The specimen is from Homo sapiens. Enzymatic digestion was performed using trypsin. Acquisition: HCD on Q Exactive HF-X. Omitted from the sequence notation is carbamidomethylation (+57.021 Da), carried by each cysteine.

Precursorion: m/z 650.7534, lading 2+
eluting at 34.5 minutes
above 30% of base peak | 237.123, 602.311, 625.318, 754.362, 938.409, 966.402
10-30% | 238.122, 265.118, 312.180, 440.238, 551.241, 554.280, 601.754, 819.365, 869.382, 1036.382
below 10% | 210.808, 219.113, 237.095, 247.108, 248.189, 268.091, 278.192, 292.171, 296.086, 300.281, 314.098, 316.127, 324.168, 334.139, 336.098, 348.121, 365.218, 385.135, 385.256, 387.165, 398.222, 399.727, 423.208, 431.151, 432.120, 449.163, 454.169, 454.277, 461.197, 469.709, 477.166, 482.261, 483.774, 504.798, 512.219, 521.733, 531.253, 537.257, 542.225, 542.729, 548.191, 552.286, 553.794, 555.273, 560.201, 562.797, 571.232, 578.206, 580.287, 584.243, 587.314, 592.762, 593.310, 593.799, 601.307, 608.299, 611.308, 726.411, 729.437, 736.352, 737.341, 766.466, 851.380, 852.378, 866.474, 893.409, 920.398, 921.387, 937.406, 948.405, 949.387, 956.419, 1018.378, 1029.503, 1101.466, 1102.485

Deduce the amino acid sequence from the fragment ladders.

The uncharged mass of the precursor at m/z 650.7534 (2+) is 1299.492 Da.

The y-ion series, read from the C-terminus, with a start of 19.018 (water plus a proton):
y2 312.180: +293.162 = maybe H + R; order not shown
y3 440.238: +128.058 = Q
y4 554.280: +114.042 = N
y5 625.318: +71.038 = A
y6 754.362: +129.044 = E
y7 869.382: +115.020 = D
y8 1036.382: +167.000 = S(+79.97)
Step from the final y ion to the whole peptide (MH+): 264.12 = maybe T + Y; order not shown

For the b series, read from the N-terminus and start from a proton (1.007):
b2 265.118: +264.111 = maybe T + Y; order not shown
b3 432.120: +167.002 = S(+79.97)

Reading, N- to C-terminus: (264.111 Da)S[Phospho]DEANQ(293.162 Da) (unresolved stretches are given as masses).

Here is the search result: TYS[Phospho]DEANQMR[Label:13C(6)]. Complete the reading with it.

264.111 Da is TY, whose residues add up to 264.111.
293.162 Da is MR[Label:13C(6)], whose residues add up to 293.162.
Whole peptide: calculated 1299.490 Da, measured 1299.492.

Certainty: 99%
Peaks accounted for: 312.180 y2, 440.238 y3, 554.280 y4, 625.318 y5, 754.362 y6, 869.382 y7, 1036.382 y8, 265.118 b2, 432.120 b3, 423.208 y3-NH3, 537.257 y4-NH3, 608.299 y5-NH3, 736.352 y6-H2O, 737.341 y6-NH3, 851.380 y7-H2O, 938.409 y8-H3PO4, 1018.378 y8-H2O, 469.709 y8-H3PO4 2+, 1101.466 y9-H3PO4, 551.241 y9-H3PO4 2+, 247.108 b2-H2O, 334.139 b3-H3PO4, 449.163 b4-H3PO4, 578.206 b5-H3PO4, 237.123 a2, 852.378 y7-H2O M+1